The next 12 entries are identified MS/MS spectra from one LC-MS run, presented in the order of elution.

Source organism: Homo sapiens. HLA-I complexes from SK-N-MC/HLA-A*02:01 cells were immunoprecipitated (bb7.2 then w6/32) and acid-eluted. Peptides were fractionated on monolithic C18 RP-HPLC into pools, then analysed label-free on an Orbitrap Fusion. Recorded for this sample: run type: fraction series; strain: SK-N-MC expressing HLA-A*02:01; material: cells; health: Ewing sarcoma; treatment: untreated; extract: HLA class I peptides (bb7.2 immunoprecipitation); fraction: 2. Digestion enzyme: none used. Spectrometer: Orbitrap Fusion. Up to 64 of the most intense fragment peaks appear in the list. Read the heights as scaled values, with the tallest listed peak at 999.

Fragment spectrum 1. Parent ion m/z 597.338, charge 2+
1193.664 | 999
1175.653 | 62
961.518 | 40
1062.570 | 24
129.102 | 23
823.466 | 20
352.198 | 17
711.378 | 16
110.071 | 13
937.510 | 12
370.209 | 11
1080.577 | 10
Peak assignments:
H immonium: 110.071
y3-H2O: 352.198
y3: 370.209
b6: 711.378
y7: 823.466
y8: 937.510
b8: 961.518
b9: 1062.570
precursor: 1193.664
Peptide matches:
1. KQNPKDIHTL, highly likely

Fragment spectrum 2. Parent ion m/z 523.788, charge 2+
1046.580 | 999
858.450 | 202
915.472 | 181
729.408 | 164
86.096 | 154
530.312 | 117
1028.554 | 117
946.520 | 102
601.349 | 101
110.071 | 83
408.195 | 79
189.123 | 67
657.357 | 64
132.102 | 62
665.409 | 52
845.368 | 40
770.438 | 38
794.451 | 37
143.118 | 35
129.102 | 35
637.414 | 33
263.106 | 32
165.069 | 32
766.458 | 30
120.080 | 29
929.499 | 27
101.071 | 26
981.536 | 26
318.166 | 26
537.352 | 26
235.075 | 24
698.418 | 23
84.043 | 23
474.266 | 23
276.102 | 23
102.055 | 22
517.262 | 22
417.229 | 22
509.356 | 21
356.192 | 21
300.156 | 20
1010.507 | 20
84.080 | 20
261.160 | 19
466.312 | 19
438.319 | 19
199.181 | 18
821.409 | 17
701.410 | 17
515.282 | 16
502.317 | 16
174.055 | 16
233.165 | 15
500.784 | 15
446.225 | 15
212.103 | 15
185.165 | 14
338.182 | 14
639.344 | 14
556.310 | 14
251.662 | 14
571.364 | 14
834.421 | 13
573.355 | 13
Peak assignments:
L/I immonium: 86.096
Q immonium: 101.071
E immonium: 102.055
y1: 132.102
y2: 189.123
y3-H2O: 300.156
y3: 318.166
b3: 417.229
y4: 446.225
b4-CH4SO: 466.312
a4: 502.317
y5: 517.262
b4: 530.312
b5-CH4SO: 537.352
a5: 573.355
b5: 601.349
b6-CH4SO: 665.409
a6: 701.410
b6: 729.408
b7-CH4SO: 794.451
b7: 858.450
b8: 915.472
Peptide matches:
1. RM[Oxidation]LIAQEGL, almost certain

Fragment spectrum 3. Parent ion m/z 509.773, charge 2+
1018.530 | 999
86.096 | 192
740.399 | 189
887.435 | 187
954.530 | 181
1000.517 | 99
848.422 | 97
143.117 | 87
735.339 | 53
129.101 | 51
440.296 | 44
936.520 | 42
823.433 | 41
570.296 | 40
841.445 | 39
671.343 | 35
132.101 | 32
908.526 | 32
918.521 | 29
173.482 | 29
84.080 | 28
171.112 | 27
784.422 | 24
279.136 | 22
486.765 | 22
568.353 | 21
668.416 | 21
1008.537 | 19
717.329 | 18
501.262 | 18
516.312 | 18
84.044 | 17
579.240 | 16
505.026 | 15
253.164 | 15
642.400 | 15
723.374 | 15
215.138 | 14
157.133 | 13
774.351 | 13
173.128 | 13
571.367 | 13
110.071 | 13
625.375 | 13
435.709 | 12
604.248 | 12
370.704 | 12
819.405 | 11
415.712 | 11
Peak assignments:
Q-NH3 immonium: 84.044
L/I immonium: 86.096
y1: 132.101
a2: 143.117
b2: 171.112
y2-CH4SO: 215.138
y2: 279.136
b7++: 370.704
y7-H2O++: 415.712
b8-NH3++: 435.709
b4: 440.296
b5: 568.353
y5: 579.240
b6: 625.375
y6-CH4SO: 671.343
y6-H2O: 717.329
b7-NH3: 723.374
y6: 735.339
b7: 740.399
y7-CH4SO: 784.422
b8-CH4SO: 823.433
y7: 848.422
b8: 887.435
precursor: 1018.530
Peptide matches:
1. GLLRQGDM[Oxidation]L, almost certain

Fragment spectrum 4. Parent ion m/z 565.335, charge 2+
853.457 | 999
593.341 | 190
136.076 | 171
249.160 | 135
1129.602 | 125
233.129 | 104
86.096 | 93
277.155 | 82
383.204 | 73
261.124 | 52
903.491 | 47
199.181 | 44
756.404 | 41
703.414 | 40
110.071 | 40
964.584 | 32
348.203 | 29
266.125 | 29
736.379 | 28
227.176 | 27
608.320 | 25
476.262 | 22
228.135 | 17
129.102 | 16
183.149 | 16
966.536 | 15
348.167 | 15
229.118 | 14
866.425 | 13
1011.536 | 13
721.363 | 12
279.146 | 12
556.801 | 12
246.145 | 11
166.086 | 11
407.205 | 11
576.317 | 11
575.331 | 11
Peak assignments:
L/I immonium: 86.096
y1: 166.086
a2: 199.181
b2: 227.176
y6: 703.414
y8: 903.491
b9: 964.584
Peptide matches:
1. LIAEPIKQAF, highly likely
Looks chimeric with: YLPYPIHQV, charge 2, m/z 565.31; its peaks: y2 246.145, b2 277.155, y3 383.204, y5 593.341, y6 756.404, y7 853.457, y8 966.536

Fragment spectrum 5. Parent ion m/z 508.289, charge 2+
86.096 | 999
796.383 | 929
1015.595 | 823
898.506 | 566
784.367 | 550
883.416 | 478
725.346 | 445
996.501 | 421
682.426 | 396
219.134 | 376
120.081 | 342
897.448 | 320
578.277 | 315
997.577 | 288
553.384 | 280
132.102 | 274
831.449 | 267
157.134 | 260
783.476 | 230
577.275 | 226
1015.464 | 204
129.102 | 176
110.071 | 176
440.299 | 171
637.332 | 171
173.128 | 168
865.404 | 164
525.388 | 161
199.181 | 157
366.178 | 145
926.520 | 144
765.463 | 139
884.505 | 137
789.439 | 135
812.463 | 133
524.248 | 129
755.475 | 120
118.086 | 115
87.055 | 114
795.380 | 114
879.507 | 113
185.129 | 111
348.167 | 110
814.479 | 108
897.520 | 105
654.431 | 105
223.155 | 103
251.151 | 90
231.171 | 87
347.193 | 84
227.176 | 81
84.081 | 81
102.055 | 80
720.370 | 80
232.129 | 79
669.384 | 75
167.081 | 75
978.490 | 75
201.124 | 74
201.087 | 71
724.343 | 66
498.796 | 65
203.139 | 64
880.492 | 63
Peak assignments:
K-NH3 immonium: 84.081
L/I immonium: 86.096
E immonium: 102.055
a2: 157.134
b2: 185.129
y2-H2O: 201.087
y3: 347.193
b6: 669.384
y7: 831.449
b8: 926.520
Peptide matches:
1. AIEELLKEA, highly likely
Looks chimeric with: SLHDAIM[Oxidation]IV, charge 2, m/z 507.77; its peaks: y1 118.086, b2 201.124, y2 231.171, b5 524.248, b6 637.332, b7 784.367, b8 897.448

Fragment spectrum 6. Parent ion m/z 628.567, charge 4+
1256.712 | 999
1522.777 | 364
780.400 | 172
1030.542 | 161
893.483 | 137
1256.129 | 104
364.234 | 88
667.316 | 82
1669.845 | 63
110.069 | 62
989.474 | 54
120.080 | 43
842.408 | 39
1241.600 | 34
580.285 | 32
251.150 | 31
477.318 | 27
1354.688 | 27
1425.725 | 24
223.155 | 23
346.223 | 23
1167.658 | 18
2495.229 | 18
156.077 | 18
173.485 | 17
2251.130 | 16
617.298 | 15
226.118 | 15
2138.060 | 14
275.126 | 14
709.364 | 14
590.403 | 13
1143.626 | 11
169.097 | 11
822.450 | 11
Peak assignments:
F immonium: 120.080
y1: 156.077
int(AGP): 226.118
y2-H2O: 275.126
b6: 617.298
b8: 842.408
b9: 989.474
y11: 1241.600
precursor++: 1256.129
y12: 1354.688
y13: 1425.725
y14: 1522.777
y15: 1669.845
y20: 2138.060
y21: 2251.130
Peptide matches:
1. M[Oxidation]LLDAGPQFPAIGVGSFARHHHH, highly likely

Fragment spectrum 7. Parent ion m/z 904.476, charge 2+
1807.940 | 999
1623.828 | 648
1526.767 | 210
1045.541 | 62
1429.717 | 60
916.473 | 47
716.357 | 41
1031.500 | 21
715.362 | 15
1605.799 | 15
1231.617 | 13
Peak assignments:
y13++: 715.362
y6: 716.357
y8: 916.473
y9: 1031.500
y11: 1231.617
y13: 1429.717
y14: 1526.767
y15-H2O: 1605.799
y15: 1623.828
precursor: 1807.940
Peptide matches:
1. ALPPPTSLDTVPSRDEL, highly likely

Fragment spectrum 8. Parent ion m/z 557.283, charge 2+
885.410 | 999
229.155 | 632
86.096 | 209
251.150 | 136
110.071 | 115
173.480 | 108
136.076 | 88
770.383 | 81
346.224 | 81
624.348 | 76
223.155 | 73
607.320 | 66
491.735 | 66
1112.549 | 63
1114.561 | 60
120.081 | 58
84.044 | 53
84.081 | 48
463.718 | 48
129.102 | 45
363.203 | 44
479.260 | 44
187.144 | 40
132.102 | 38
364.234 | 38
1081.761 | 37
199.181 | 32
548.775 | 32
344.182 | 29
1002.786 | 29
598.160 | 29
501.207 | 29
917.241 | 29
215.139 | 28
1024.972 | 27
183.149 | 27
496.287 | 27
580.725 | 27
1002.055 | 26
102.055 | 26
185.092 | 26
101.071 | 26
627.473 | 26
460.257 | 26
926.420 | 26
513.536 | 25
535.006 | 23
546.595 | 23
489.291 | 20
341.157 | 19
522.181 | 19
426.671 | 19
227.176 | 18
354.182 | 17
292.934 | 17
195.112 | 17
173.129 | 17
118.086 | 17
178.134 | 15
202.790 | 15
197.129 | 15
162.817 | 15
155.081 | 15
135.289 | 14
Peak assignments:
Q-NH3 immonium: 84.044
L/I immonium: 86.096
Q immonium: 101.071
H immonium: 110.071
y1: 132.102
Y immonium: 136.076
int(LI-CO): 199.181
a2: 223.155
int(LI): 227.176
y2: 229.155
b2: 251.150
y3: 344.182
b3-H2O: 346.224
b3: 364.234
b4: 479.260
b8++: 491.735
int(DQYD): 522.181
precursor-NH3++: 548.775
b5: 607.320
b6: 770.383
b7: 885.410
Peptide matches:
1. HLIDQYDPL, almost certain

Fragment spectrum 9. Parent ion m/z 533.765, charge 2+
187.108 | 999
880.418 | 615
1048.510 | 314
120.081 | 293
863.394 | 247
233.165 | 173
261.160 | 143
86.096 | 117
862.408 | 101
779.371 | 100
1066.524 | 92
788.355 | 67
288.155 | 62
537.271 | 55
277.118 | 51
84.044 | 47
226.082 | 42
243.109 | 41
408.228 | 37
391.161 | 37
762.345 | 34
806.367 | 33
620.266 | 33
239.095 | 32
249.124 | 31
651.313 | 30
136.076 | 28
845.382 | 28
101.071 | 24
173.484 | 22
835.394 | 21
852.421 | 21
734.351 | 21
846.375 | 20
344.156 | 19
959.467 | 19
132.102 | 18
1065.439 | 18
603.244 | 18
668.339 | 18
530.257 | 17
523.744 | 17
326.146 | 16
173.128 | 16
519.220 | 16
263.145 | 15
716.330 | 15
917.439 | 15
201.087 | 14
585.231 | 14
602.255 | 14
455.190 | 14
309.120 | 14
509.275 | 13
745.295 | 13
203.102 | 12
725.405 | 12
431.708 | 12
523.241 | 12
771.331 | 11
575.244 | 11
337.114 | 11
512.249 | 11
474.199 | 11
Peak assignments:
E-H2O immonium: 84.044
L/I immonium: 86.096
Q immonium: 101.071
F immonium: 120.081
y2: 187.108
a2: 233.165
int(NQ): 243.109
int(FE-CO): 249.124
b2: 261.160
int(FE): 277.118
y3: 288.155
int(NQT-H2O): 326.146
int(NQT): 344.156
int(FEN): 391.161
b3: 408.228
a4: 509.275
y5-H2O: 512.249
int(FENQ): 519.220
y5: 530.257
b4: 537.271
b5: 651.313
b6-NH3: 762.345
b6: 779.371
y7-H2O: 788.355
y7: 806.367
a7: 852.421
b7-H2O: 862.408
b7-NH3: 863.394
b7: 880.418
b8-H2O: 959.467
precursor: 1066.524
Peptide matches:
1. FLFENQTPA, almost certain

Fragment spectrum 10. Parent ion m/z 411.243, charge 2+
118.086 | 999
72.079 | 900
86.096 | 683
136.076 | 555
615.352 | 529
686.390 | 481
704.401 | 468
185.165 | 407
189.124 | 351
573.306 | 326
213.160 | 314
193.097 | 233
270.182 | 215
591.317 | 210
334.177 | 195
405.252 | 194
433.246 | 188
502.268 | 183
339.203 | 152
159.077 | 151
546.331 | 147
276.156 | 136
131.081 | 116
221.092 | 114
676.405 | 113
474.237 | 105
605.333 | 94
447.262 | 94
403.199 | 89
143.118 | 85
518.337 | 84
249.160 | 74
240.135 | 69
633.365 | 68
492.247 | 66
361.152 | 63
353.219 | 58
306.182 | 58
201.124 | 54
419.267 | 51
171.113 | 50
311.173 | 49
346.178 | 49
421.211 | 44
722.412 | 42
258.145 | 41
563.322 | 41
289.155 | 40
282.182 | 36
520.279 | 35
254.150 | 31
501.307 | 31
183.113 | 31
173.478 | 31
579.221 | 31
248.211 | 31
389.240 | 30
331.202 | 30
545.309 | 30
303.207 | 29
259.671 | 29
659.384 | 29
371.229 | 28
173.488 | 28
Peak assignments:
V immonium: 72.079
L/I immonium: 86.096
y1: 118.086
int(SA-CO): 131.081
Y immonium: 136.076
int(SA): 159.077
y2-H2O: 171.113
int(IS-H2O): 183.113
a2: 185.165
y2: 189.124
int(GY-CO): 193.097
int(IS): 201.124
b2: 213.160
int(GY): 221.092
y3-H2O: 258.145
b3: 270.182
y3: 276.156
int(LGY): 334.177
y4-H2O: 371.229
y4: 389.240
a4: 405.252
int(GYIS): 421.211
b4: 433.246
int(LGYI): 447.262
a5: 518.337
b5: 546.331
y6-H2O: 591.317
b6-H2O: 615.352
b6: 633.365
a7: 676.405
b7-H2O: 686.390
b7: 704.401
y7: 722.412
Peptide matches:
1. VLGYISAV, almost certain

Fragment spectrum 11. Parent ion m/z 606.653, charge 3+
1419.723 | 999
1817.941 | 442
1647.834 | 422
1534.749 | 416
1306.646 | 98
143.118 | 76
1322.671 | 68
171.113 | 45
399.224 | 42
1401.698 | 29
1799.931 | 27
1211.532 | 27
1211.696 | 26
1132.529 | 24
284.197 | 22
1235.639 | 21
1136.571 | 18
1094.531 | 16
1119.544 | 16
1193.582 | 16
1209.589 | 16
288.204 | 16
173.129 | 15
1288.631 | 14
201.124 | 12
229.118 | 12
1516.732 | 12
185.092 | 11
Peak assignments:
a2: 143.118
b2: 171.113
int(PS): 185.092
int(LD-CO): 201.124
int(LD): 229.118
b3: 284.197
y2: 288.204
b4: 399.224
y9-NH3: 1119.544
y9: 1136.571
y10: 1235.639
y11: 1322.671
y12: 1419.723
y13-H2O: 1516.732
y13: 1534.749
y14: 1647.834
precursor: 1817.941
Peptide matches:
1. GLLDPSVEETFRADRL, highly likely

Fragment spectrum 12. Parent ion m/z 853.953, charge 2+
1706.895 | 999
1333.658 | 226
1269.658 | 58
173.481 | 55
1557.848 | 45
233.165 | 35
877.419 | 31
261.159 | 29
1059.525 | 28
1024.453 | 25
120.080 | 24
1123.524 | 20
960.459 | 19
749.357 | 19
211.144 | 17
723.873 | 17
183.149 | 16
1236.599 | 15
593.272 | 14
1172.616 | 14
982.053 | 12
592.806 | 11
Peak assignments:
F immonium: 120.080
a2: 233.165
b2: 261.159
y5: 593.272
y13++: 723.873
y7: 749.357
y8: 877.419
y9-CH4SO: 960.459
y9: 1024.453
y10-CH4SO: 1059.525
y10: 1123.524
y11: 1236.599
y12-CH4SO: 1269.658
y12: 1333.658
b14: 1557.848
precursor: 1706.895
Peptide matches:
1. FLLPLVM[Oxidation]QGVSRAEM, almost certain